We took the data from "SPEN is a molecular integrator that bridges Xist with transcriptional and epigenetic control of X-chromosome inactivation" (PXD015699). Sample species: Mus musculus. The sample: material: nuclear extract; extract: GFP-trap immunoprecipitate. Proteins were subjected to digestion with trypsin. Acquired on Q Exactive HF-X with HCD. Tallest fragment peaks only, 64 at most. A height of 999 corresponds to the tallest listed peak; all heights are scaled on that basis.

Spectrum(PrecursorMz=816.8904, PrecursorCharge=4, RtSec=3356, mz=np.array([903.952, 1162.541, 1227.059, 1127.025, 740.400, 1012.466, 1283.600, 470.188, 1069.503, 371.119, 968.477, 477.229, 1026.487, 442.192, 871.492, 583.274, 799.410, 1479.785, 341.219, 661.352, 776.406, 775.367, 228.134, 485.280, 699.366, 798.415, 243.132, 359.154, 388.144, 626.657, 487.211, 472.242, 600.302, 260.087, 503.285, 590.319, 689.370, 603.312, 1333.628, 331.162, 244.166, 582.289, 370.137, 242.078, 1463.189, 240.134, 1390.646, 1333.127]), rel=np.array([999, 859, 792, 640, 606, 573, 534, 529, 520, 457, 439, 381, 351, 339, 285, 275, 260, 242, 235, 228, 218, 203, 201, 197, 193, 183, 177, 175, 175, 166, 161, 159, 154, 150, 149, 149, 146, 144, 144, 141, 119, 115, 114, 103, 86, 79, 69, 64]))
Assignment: IVQGSDVLEADSDEPDDHRVSEPLAISNEK
Estimated confidence: 99%
Molecular formula: C136H218N38O55; Error: -3.2 ppm; Intensity explained: 68%; Cleavages seen: 15 of 29; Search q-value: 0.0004; Protein match: Probable helicase senataxin (Setx, A2AKX3); Location: 1365-1394; Observed mass: 3263.532 Da
Peak assignments: 228.134 (VQ internal), 242.078 (GSD-H2O internal), 243.132 (LE internal), 260.087 (GSD internal), 341.219 (b3+), 359.154 (GSDV internal), 388.144 (QGSD internal), 477.229 (y4+), 485.280 (b5+), 582.289 (b6-H2O+), 583.274 (b6-NH3+), 590.319 (y5+), 600.302 (b6+), 661.352 (y6+), 699.366 (b7+), 740.400 (y13++), 775.367 (y21+++), 871.492 (y8+), 903.952 (y16++), 968.477 (y17++), 1069.503 (y19++), 1127.025 (y20++), 1162.541 (y21++), 1227.059 (y22++), 1283.600 (y23++), 1333.127 (y24++), 1333.628 (y24++ M+1), 1390.646 (y25++), 1479.785 (y13+)